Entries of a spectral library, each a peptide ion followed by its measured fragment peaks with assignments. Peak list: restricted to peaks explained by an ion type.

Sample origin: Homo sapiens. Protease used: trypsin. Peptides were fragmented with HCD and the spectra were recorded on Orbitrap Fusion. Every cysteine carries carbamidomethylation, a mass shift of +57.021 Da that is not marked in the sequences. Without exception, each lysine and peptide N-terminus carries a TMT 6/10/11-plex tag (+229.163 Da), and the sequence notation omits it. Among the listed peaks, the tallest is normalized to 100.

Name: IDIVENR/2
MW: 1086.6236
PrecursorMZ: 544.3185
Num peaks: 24
102.055 5 imm(E)
112.087 8 imm(R-NH3)
158.092 11 y1-NH3
175.119 39 y1
230.170 59 whole tag
272.135 26 y2-NH3
289.162 100 y2
315.259 16 a1
343.254 23 b1
401.179 5 y3-NH3
418.204 4 y3
458.281 78 b2
517.274 8 y4
535.315 11 prec-H2O²⁺
535.809 35 prec-NH3²⁺
571.365 54 b3
630.358 59 y5
642.439 5 a4
670.435 54 b4
728.359 4 y6-NH3
745.386 31 y6
771.482 10 a5
799.478 73 b5
913.518 11 b6
Est. probability: 99%

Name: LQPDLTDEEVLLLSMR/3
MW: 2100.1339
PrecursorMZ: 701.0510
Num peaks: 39
102.055 17 imm(E)
175.119 22 y1
213.087 15 PD internal
217.082 18 TD internal
230.170 20 whole tag
241.082 7 EE-H2O internal
245.077 23 DE internal
259.092 10 EE internal
289.133 7 y2-NH3
306.159 11 y2
315.259 5 a1
342.200 12 EVL internal
343.254 14 b1
346.123 10 TDE internal
356.108 5 DEE-H2O internal
374.120 12 DEE internal
376.164 6 y3-NH3
393.191 46 y3
471.312 87 b2
475.166 7 TDEE internal
489.250 6 y4-NH3
506.275 62 y4
542.246 6 PDLTD internal
619.359 73 y5
683.393 92 b4
732.444 100 y6
796.477 61 b5
831.513 50 y7
879.517 6 b6-H2O
897.524 43 b6
960.556 30 y8
1012.552 48 b7
1071.589 6 y9-H2O
1089.594 17 y9
1141.593 27 b8
1204.621 19 y10
1270.636 59 b9
1305.679 9 y11
1369.700 13 b10
Est. probability: 99%

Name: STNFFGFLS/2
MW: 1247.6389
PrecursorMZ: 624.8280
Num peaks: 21
120.081 88 imm(F)
177.102 4 FG-CO internal
201.123 3 y2-H2O
205.097 3 FG internal
219.134 12 y2
230.170 3 whole tag
317.201 2 b1
318.181 1 GFL internal
348.190 1 y3-H2O
352.165 1 FFG internal
418.248 2 b2
532.292 19 b3
651.366 10 a4
679.361 41 b4
798.436 5 a5
826.430 18 b5
855.456 4 a6
865.441 2 b6-H2O
883.451 100 b6
1002.524 25 a7
1030.519 30 b7
Est. probability: 99%